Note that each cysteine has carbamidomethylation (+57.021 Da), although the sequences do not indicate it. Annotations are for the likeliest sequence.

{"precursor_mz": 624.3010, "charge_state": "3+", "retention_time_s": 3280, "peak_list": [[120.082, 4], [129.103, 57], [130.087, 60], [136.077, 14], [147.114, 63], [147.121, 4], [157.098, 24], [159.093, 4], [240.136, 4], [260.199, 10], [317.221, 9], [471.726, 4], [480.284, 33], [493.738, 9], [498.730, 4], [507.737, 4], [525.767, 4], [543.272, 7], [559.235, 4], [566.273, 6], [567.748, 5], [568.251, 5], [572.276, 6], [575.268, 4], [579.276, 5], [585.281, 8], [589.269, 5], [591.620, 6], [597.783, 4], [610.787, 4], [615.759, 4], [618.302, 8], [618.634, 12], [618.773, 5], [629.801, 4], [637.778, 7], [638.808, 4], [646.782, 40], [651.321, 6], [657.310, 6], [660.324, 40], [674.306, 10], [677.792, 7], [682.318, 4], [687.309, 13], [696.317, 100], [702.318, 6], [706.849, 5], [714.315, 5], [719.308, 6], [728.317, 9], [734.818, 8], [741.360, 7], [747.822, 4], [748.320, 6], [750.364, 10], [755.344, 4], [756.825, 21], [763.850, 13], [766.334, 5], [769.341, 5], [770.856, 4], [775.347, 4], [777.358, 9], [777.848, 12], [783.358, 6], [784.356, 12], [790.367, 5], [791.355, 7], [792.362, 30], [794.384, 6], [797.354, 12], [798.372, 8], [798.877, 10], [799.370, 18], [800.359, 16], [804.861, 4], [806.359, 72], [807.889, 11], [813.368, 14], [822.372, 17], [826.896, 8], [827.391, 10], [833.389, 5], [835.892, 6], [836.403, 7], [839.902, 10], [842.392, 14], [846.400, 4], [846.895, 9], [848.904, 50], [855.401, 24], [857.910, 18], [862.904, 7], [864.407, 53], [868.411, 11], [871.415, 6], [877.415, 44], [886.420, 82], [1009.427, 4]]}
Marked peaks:
147.114	y1
260.199	y2
317.221	y3
480.284	y4
498.730	y8++
657.310	y11++
706.849	y12++
750.364	y13++
857.910	y15++
572.276	y15+++
886.420	y16++
157.098	b2
130.087	y1-NH3
575.268	y10-NH3++
741.360	y13-H2O++
798.877	y14-NH3++
848.904	y15-H2O++
877.415	y16-H2O++
240.136	b3-H2O
129.103	a2
618.302	parent-H2O+++
618.634	parent-NH3+++
120.082	imm(F)
136.077	imm(Y)
First choice: VGTNSVFLGTVYDYGIK + a calcium ion in place of two protons (+37.947 Da) (site open)
Chance of being right: 0.90

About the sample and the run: Proteins were proteolysed with trypsin. The fragmentation method was HCD, and the measurements were made on Orbitrap Exploris 480.